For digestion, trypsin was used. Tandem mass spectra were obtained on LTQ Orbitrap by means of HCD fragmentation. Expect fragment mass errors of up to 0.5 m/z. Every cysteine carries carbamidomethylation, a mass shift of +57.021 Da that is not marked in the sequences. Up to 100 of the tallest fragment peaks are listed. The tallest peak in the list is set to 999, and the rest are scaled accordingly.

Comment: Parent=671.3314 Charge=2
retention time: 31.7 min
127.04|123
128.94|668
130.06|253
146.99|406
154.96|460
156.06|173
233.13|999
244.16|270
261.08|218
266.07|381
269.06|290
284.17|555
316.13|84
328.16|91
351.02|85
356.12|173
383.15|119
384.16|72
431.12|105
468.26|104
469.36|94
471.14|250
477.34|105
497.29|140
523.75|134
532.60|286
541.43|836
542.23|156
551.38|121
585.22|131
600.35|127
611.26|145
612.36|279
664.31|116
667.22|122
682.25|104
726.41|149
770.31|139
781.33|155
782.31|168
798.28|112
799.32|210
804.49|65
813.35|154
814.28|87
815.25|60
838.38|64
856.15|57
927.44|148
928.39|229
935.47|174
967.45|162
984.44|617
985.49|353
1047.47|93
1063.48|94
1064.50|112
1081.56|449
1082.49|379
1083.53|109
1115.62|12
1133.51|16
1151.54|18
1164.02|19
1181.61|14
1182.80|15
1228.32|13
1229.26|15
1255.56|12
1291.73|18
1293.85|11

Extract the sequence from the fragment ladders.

Precursor m/z 671.3314 at 2+ works out to 1340.648 Da neutral mass.

y series, C-terminal residue first, counted from water plus a proton (19.018):
y1 146.99: +127.97 = K/Q
y2 284.17: +137.18 = H
y3 383.15: +98.98 = V
y4 497.29: +114.14 = N
y5 611.26: +113.97 = N
y6 726.41: +115.15 = D
y7 813.35: +86.94 = S
y8 927.44: +114.09 = N
y9 984.44: +57.00 = G
y10 1081.56: +97.12 = P
MH+ - last y ion: 260.10 = a gap that could be E + M, or F + L/I, or L/I + M(+15.99), or P + Y

That gives [260.10]PGNSDNNVH(K/Q); these steps do not settle the rest.

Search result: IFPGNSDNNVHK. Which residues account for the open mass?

IF weighs 260.152, for the gap of 260.10.
Calculated mass 1340.647 Da; observed 1340.648 Da.

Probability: 99%
Ions assigned: y1-18 = 128.94, y1 = 146.99, a2 = 233.13, b2 = 261.08, y2-18 = 266.07, y2 = 284.17, y3 = 383.15, y4 = 497.29, y10^2 = 541.43, y5 = 611.26, y6 = 726.41, y7 = 813.35, y7 M+1 = 814.28, y8 = 927.44, y9-17 = 967.45, y9 = 984.44, y9 M+1 = 985.49, y10-18 = 1063.48, y10-17 = 1064.50, y10 = 1081.56, y10 M+1 = 1082.49